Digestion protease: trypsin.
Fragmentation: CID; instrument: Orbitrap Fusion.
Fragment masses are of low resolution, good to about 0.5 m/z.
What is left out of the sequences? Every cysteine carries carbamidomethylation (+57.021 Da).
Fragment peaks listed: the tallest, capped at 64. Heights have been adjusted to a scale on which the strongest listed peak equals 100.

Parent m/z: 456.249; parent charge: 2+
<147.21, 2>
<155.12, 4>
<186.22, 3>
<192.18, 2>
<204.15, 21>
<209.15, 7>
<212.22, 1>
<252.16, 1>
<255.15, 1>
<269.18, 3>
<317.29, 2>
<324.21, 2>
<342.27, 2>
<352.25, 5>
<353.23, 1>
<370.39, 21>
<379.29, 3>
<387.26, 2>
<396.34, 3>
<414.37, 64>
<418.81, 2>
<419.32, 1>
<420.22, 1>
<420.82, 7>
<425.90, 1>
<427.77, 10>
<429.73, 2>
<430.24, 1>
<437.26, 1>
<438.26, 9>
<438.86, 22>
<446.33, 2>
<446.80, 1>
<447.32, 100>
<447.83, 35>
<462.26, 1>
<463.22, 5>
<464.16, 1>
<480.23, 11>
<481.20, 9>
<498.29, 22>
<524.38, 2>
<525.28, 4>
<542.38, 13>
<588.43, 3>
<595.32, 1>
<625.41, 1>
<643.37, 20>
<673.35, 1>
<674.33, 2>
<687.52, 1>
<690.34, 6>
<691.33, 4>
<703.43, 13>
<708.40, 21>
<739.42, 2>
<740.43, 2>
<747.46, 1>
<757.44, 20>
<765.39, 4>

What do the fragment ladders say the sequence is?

In neutral form, the 2+ precursor at m/z 456.249 has a mass of 910.483 Da.

y series, C-terminal end first, starting from the mass of water plus a proton (19.018):
y2 204.15: +185.13 = a gap that may be A + N, or G + K/Q (this step gives no order)
y3 317.29: +113.14 = L/I
y4 414.37: +97.08 = P
y5 542.38: +128.01 = K/Q
y6 643.37: +100.99 = T
y7 757.44: +114.07 = N
Spacing between the final y ion and MH+: 154.05 = a gap that may be G + P (this step gives no order)

We read the b series from the N-terminus, starting from a proton (1.007):
b2 155.12: +154.11 = a gap that may be G + P (this step gives no order)
b3 269.18: +114.06 = N
b5 498.29: +229.11 = a gap that may be D + N, or K/Q + T (this step gives no order)
b7 708.40: +210.11 = a gap that may be L/I + P (this step gives no order)
b8 765.39: +56.99 = G
Remainder from the last b ion to MH+ minus water: 128.09 = K/Q

What the steps support is <154.11>NT(K/Q)PLG(K/Q); they leave the rest open. Any L could be I.

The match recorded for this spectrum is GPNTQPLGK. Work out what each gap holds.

154.11: GP, 154.074 by calculation
Whole peptide: calculated 910.487 Da, measured 910.483.

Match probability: 99%
Peak annotations: y2 at 204.15, y3 at 317.29, y4 at 414.37, y5 at 542.38, y6 at 643.37, y7 at 757.44, y7++ at 379.29, y8++ at 427.77, b2 at 155.12, b3 at 269.18, b5 at 498.29, b7 at 708.40, b8 at 765.39, y2-H2O at 186.22, y4-H2O at 396.34, y5-NH3 at 525.28, y7-H2O at 739.42, b4-H2O at 352.25, b5-H2O at 480.23, b7-H2O at 690.34, y7-H2O++ or b4 at 370.39, precursor-H2O++ at 447.32